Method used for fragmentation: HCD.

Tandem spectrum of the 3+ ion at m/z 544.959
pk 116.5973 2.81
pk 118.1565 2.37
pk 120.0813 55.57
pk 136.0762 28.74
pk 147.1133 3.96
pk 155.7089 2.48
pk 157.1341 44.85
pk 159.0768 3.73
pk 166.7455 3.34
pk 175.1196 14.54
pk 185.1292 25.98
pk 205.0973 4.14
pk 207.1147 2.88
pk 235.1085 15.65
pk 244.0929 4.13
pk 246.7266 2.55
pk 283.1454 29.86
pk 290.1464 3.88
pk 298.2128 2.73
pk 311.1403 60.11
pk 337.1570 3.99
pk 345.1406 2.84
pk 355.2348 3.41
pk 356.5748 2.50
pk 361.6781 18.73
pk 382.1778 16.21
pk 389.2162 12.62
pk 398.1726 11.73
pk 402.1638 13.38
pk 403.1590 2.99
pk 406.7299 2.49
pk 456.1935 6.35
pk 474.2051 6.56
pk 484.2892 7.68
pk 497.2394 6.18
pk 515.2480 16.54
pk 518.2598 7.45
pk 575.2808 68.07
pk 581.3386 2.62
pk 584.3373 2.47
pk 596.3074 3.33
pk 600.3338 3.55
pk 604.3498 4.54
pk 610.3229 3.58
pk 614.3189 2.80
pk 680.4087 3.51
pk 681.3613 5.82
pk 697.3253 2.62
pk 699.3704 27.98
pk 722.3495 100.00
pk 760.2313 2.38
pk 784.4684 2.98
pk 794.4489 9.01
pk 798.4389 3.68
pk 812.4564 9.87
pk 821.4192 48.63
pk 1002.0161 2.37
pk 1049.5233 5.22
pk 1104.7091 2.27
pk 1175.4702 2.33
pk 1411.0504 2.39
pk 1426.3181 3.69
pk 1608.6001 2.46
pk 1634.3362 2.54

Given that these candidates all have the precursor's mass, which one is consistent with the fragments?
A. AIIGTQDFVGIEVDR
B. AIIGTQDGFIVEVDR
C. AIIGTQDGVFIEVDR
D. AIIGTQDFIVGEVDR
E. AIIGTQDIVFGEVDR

Selected: E, AIIGTQDIVFGEVDR. b and y ion matches: 10 for A, 10 for B, 10 for C, 11 for D and 15 for E.

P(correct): 99%
Fragment assignments: 120.0813 = F immonium; 157.1341 = a2; 159.0768 = int GT; 175.1196 = y1; 185.1292 = b2; 205.0973 = int FG; 244.0929 = int QD; 290.1464 = y2; 298.2128 = b3; 345.1406 = int TQD; 355.2348 = b4; 361.6781 = y6^2+; 389.2162 = y3; 402.1638 = int GTQD; 518.2598 = y4; 575.2808 = y5; 584.3373 = b6; 681.3613 = b7-H2O; 699.3704 = b7; 722.3495 = y6; 794.4489 = b8-H2O; 812.4564 = b8; 821.4192 = y7; 1049.5233 = y9